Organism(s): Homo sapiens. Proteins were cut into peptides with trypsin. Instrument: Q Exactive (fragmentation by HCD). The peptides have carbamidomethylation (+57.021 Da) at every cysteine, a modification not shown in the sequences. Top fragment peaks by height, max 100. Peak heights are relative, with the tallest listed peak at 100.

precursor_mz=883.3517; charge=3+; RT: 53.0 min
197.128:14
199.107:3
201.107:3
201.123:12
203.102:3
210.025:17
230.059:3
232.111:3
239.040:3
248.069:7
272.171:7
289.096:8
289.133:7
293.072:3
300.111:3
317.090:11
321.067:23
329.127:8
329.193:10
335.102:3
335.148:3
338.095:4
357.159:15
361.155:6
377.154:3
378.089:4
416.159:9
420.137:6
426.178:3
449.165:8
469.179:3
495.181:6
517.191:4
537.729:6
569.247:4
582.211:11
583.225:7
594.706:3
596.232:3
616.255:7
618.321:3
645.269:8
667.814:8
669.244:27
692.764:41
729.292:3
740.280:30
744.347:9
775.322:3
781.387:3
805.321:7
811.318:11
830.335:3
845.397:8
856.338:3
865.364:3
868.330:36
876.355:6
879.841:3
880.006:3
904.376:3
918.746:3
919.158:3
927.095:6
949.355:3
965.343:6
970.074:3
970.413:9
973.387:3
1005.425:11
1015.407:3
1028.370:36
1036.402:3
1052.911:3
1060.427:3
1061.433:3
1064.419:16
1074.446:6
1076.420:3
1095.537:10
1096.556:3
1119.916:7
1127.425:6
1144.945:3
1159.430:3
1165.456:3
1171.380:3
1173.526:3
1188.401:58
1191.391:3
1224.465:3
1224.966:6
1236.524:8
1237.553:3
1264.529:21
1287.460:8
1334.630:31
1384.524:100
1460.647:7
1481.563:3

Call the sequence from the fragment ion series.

The precursor, m/z 883.3517 with charge state 3+, has neutral mass 2647.033 Da.

The y ladder begins at 19.018 (water plus a proton) and is read from the C-terminus:
y2 335.148: +316.130 = a gap that may be C(+57.02) + R (this step gives no order)
y3 495.181: +160.033 = C(+57.02)
y4 582.211: +87.030 = S
y5 669.244: +87.033 = S
y6 740.280: +71.036 = A
y7 811.318: +71.038 = A
y8 868.330: +57.012 = G
y9 1028.370: +160.040 = C(+57.02)
y10 1188.401: +160.031 = C(+57.02)
y11 1287.460: +99.059 = V
y12 1384.524: +97.064 = P
Spacing between the final y ion and MH+: 1263.52 = a gap that this step does not resolve

Series: b; read from: N-terminus; start: a proton (1.007):
b2 201.123: +200.116 = a gap that may be L/I + S, or T + V (this step gives no order)
b3 361.155: +160.032 = C(+57.02)
b ion 845.397: +484.242 = a gap that this step does not resolve
b ion 1005.425: +160.028 = C(+57.02)
b ion 1165.456: +160.031 = C(+57.02)
b ion 1264.529: +99.073 = V
b ion 1460.647: +196.118 = a gap that may be P + V (this step gives no order)

Together the steps give <gap 200.116>C<gap 484.242>CCVPVCCGAASSC<gap 316.130>, with each open stretch written as its mass.

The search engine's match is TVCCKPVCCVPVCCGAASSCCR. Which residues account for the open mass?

200.116 Da is TV, whose residues add up to 200.116.
484.242 Da is C[Carbamidomethyl]KPV, whose residues add up to 484.247.
316.130 Da is C[Carbamidomethyl]R, whose residues add up to 316.132.
Peptide mass: 2647.038 Da (calculated).

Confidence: very strong
Ions assigned:
197.128	internal-PV
201.123	b2
230.059	internal-SC-H2O
248.069	internal-SC
289.096	internal-CGA
289.133	internal-CK
293.072	internal-CC-CO
317.090	internal-SSC-H2O
321.067	internal-CC
335.102	internal-SSC
335.148	y2
357.159	internal-PVC
361.155	b3
378.089	internal-CCG
420.137	internal-VCC
449.165	internal-CCK
495.181	y3
517.191	internal-PVCC
582.211	y4
594.706	y10++
616.255	internal-PVCCV
669.244	y5
692.764	y12++
740.280	y6
811.318	y7
845.397	b7
868.330	y8
1005.425	b8
1028.370	y9
1165.456	b9
1171.380	y10-NH3
1188.401	y10
1224.465	y20++
1224.966	y20++ iso1
1264.529	b10
1287.460	y11
1384.524	y12
1460.647	b12